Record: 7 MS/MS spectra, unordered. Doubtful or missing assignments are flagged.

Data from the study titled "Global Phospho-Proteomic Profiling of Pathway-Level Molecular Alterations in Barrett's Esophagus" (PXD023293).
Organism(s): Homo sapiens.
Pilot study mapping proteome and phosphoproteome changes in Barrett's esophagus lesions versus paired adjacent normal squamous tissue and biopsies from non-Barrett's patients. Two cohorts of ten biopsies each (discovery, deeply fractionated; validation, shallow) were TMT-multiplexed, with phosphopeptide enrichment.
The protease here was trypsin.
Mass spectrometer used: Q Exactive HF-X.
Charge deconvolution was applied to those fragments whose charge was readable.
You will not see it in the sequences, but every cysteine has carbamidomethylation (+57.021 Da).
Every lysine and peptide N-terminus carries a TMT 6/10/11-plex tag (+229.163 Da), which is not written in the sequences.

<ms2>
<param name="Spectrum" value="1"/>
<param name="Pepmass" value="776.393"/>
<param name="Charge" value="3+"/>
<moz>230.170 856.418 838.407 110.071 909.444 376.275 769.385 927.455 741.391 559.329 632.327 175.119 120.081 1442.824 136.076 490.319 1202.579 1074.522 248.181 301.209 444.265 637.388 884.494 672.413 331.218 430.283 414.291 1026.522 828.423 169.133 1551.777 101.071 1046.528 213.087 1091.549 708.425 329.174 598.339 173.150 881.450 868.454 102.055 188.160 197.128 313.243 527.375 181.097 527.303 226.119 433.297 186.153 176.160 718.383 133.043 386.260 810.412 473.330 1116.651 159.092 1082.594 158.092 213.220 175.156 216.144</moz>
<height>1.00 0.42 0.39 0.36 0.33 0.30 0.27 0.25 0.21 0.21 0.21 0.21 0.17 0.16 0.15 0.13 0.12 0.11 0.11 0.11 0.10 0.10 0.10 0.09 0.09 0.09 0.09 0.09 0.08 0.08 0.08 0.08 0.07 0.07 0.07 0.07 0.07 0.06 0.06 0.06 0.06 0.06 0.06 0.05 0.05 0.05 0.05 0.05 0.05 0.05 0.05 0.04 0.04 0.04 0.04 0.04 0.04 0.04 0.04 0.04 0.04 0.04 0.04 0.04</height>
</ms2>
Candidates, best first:
1) VDMGHSAFQVSACAFNK [firm]
PTMs: only the fixed ones
Elemental formula: C96[13C]8H161N25[15N]2O29S2
Explained intensity: 63%
Protein: Heat shock protein 105 kDa (HSPH1, Q92598)
Cleavage: one end was not made by the enzyme
Fragment matches:
* 101.071 = imm. Q
* 110.071 = imm. H
* 120.081 = imm. F
* 133.043 = imm. C(cam)
* 230.170 = intact tag
* 376.275 = y1
* 444.265 = b2
* 490.319 = y2
* 632.327 = b4
* 637.388 = y3
* 708.425 = y4
* 741.391 = a5
* 769.385 = b5
* 828.423 = a6
* 838.407 = b6-H2O
* 856.418 = b6
* 868.454 = y5
* 909.444 = b7-H2O
* 927.455 = b7
* 1026.522 = y7
* 1046.528 = a8
* 1074.522 = b8
* 1202.579 = b9

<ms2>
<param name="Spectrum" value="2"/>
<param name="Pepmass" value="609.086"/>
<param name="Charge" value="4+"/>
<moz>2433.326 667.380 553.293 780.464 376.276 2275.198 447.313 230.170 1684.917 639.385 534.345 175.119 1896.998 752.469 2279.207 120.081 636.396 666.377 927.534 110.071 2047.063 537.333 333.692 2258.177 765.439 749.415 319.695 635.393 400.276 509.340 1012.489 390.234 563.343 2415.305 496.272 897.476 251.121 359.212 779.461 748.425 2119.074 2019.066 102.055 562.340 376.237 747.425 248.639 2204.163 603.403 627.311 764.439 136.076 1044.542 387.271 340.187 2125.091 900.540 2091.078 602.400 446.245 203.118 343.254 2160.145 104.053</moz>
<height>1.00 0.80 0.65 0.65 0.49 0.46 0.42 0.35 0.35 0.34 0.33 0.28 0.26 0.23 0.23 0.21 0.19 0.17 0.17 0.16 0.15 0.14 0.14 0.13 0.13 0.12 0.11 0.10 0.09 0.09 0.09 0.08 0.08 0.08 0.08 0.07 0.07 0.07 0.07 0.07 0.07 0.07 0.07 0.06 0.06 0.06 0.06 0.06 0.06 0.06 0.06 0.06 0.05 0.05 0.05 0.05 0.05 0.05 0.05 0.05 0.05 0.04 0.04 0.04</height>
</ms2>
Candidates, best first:
1) LGHPDTLNQGEFKELVR with a sodium ion in place of a proton (+21.982 Da) (unlocalised) [tentative]
Fragment matches:
* 102.055 = imm. E
* 110.071 = imm. H
* 120.081 = imm. F
* 175.119 = y1
* 230.170 = intact tag
* 343.254 = b1
* 387.271 = y3
* 400.276 = b2
* 509.340 = a3
* 537.333 = b3
* 749.415 = b5
* 1684.917 = y12
* 1896.998 = y14
* 2019.066 = a14
* 2047.063 = b14
* 2091.078 = y16
* 2160.145 = b15
* 2433.326 = prec

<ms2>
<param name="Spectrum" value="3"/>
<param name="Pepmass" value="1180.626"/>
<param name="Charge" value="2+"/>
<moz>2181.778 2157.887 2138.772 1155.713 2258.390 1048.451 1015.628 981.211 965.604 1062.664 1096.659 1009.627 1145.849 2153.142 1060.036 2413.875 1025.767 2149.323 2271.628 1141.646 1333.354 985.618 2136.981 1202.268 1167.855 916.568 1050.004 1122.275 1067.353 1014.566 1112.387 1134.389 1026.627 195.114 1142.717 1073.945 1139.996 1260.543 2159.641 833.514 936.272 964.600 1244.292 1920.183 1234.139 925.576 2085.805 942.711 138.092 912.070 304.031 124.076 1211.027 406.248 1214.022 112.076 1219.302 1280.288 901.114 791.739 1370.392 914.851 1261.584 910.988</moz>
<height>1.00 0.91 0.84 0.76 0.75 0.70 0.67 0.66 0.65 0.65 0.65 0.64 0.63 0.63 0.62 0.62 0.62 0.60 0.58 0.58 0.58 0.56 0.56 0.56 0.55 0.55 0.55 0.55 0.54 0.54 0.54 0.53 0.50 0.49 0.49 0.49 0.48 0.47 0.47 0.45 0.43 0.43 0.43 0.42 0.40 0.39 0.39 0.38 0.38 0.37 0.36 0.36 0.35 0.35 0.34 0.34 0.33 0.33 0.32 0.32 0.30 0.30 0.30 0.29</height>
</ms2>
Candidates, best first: unassigned

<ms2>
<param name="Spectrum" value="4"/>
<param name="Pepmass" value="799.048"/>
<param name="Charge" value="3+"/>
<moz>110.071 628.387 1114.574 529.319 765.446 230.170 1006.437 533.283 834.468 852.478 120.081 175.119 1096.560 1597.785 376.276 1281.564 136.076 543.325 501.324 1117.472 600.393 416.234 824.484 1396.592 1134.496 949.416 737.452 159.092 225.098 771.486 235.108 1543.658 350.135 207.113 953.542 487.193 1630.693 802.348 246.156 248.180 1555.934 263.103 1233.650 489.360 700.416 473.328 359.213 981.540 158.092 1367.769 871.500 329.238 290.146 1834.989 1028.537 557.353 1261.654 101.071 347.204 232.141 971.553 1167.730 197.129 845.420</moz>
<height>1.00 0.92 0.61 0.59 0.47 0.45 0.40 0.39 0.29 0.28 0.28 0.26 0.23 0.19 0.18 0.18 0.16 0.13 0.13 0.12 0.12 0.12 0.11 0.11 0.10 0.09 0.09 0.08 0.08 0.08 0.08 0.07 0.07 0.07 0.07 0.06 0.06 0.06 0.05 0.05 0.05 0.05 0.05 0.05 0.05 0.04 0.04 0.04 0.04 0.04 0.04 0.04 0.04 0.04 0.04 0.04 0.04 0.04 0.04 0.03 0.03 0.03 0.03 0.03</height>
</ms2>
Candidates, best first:
1) EGLVHSFDFQGFN(-17.03)GDWTAR [fair]
Fragment matches:
* 101.071 = imm. Q
* 110.071 = imm. H
* 120.081 = imm. F
* 158.092 = y1-NH3
* 159.092 = imm. W
* 175.119 = y1
* 207.113 = int SF-CO
* 225.098 = int HS
* 230.170 = intact tag
* 235.108 = int SF
* 246.156 = y2
* 263.103 = int FD
* 347.204 = y3
* 350.135 = int SFD
* 359.213 = b1
* 416.234 = b2
* 487.193 = int HSFD
* 501.324 = a3
* 529.319 = b3
* 533.283 = y4
* 600.393 = a4
* 628.387 = b4
* 737.452 = a5
* 765.446 = b5
* 802.348 = y7
* 824.484 = a6
* 834.468 = b6-H2O
* 852.478 = b6
* 949.416 = y8
* 981.540 = b7-H2O
* 1006.437 = y9
* 1096.560 = b8-H2O
* 1114.574 = b8
* 1117.472 = y10-NH3
* 1134.496 = y10
* 1281.564 = y11
* 1396.592 = y12
* 1543.658 = y13
* 1630.693 = y14

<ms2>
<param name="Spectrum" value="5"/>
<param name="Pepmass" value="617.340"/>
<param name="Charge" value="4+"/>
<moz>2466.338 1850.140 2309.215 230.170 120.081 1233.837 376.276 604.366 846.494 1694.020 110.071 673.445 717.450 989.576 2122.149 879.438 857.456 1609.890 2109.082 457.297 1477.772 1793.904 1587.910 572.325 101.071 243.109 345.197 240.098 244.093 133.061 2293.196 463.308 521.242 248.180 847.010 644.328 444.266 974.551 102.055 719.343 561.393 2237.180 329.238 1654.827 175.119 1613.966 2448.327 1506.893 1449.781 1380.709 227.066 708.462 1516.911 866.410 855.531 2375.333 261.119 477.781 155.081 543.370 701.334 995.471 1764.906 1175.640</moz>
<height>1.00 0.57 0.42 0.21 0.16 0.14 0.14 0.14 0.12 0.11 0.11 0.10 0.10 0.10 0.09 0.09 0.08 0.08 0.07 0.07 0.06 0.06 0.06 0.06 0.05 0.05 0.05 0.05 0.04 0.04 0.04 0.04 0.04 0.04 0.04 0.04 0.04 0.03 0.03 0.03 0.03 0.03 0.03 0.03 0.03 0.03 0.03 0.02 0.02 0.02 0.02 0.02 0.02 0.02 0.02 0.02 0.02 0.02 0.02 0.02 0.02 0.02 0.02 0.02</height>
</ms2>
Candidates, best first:
1) DVQIGDIVTVGECRPLSK, carrying a sodium ion in place of a proton (+21.982 Da) at an undetermined site [good]
Protein: Small ribosomal subunit protein uS17 (RPS11, P62280)
Fragment matches:
* 101.071 = imm. Q
* 102.055 = imm. E
* 230.170 = intact tag
* 345.197 = b1
* 376.276 = y1
* 444.266 = b2
* 463.308 = y2
* 572.325 = b3
* 673.445 = y4
* 879.438 = b6
* 989.576 = y6
* 1175.640 = y8
* 1449.781 = a12
* 1477.772 = b12
* 1587.910 = y12
* 1764.906 = y14-NH3
* 1793.904 = b14
* 2122.149 = y17
* 2466.338 = prec

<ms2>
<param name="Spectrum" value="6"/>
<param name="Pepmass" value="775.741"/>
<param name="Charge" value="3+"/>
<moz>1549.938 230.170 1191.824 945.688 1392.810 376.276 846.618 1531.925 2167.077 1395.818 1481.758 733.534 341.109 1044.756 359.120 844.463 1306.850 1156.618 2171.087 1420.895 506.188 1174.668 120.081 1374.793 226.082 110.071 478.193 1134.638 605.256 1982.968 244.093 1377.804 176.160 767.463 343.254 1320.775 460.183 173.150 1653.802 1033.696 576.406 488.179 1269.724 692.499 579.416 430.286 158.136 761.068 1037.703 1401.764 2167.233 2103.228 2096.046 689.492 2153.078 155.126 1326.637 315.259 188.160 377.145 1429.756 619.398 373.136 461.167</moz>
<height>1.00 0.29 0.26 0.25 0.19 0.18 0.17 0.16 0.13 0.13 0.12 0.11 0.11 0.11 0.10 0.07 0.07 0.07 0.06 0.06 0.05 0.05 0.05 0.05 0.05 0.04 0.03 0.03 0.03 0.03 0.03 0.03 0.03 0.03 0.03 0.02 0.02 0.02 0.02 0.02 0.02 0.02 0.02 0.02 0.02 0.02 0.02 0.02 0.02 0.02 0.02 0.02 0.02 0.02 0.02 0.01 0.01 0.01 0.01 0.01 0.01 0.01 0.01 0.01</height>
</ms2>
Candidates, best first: none found

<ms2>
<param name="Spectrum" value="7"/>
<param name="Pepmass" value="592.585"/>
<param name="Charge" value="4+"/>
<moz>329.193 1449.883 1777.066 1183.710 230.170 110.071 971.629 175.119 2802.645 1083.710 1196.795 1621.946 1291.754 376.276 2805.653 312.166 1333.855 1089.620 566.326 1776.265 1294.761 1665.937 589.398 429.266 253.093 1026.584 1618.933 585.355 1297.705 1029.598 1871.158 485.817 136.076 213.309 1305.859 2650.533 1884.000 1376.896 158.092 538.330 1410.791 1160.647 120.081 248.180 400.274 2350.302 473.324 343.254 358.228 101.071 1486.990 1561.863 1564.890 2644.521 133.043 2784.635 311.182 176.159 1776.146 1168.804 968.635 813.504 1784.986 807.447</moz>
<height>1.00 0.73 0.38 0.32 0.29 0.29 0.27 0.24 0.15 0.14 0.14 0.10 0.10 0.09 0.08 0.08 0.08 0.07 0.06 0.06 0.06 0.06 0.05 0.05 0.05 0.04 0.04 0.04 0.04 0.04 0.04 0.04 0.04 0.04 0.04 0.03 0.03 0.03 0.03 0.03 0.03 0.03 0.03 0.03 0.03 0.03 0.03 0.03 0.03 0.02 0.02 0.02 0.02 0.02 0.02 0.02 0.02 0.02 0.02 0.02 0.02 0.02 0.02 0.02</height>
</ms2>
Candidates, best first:
1) LNQLCVLHEKTPVSDR [good]
PTMs: only the fixed ones
Elemental formula: C97[13C]8H177N27[15N]2O30S
Explained intensity: 18%
Protein: Albumin (ALB, P02768)
Cleavage: one end was not made by the enzyme
Fragment matches:
* 101.071 = imm. Q
* 110.071 = imm. H
* 133.043 = imm. C(cam)
* 158.092 = y1-NH3
* 175.119 = y1
* 230.170 = intact tag
* 343.254 = b1
* 585.355 = b3
* 1160.647 = y8
* 1297.705 = y9
* 1410.791 = y10